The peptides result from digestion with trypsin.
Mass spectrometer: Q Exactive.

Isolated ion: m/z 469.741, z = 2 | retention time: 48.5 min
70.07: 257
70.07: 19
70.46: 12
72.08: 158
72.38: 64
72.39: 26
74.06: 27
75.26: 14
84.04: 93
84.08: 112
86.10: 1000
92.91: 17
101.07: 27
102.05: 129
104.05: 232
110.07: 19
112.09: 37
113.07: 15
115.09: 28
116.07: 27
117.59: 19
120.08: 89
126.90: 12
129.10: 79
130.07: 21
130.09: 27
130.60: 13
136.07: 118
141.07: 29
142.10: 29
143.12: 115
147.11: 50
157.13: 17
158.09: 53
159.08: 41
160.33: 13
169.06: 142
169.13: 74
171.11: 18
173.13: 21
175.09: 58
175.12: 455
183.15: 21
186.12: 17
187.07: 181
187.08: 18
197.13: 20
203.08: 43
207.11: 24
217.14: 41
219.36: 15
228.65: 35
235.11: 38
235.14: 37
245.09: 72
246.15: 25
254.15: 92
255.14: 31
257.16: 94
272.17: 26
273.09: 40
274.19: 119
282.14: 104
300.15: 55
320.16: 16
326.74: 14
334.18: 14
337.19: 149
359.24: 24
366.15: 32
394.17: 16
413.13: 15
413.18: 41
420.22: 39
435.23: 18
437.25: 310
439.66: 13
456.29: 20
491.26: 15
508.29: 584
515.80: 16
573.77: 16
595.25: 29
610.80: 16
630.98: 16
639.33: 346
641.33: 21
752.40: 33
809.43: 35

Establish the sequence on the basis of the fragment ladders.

The precursor m/z of 469.741 at charge 2+ translates to a neutral mass of 937.467 Da.

y ladder, read from the C-terminal end, beginning with water plus a proton (19.018):
y1 175.12: +156.10 = R
y2 274.19: +99.07 = V
y3 437.25: +163.06 = Y
y4 508.29: +71.04 = A
y5 639.33: +131.04 = M
y6 752.40: +113.07 = L/I
y7 809.43: +57.03 = G
Interval from the last y ion to the full peptide (MH+): 129.04 = E

b series, read from the N-terminus, starting from a proton (1.007):
b? 187.07: +186.06 = a gap (could be W, or A + D, or E + G, in either order)
b? 300.15: +113.08 = L/I

Matched peptide: EGLMAYVR. Calculated mass: 937.469 Da. The ladders do not distinguish L from I.

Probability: 0.99
Assigned peaks: 72.08 immonium V, 84.04 immonium E-H2O, 86.10 immonium L/I, 102.05 a1, 104.05 immonium M, 112.09 immonium R-NH3, 136.07 immonium Y, 143.12 internal GL-CO, 158.09 y1-NH3, 159.08 a2, 169.06 b2-H2O, 171.11 internal GL, 175.09 internal MA-CO, 175.12 y1, 187.07 b2, 203.08 internal MA, 207.11 internal AY-CO, 235.11 internal AY, 257.16 y2-NH3, 274.19 y2, 282.14 b3-H2O, 300.15 b3, 320.16 y5^2, 334.18 internal AYV, 366.15 internal MAY, 413.18 b4-H2O, 420.22 y3-NH3, 437.25 y3, 491.26 y4-NH3, 508.29 y4, 639.33 y5, 752.40 y6, 809.43 y7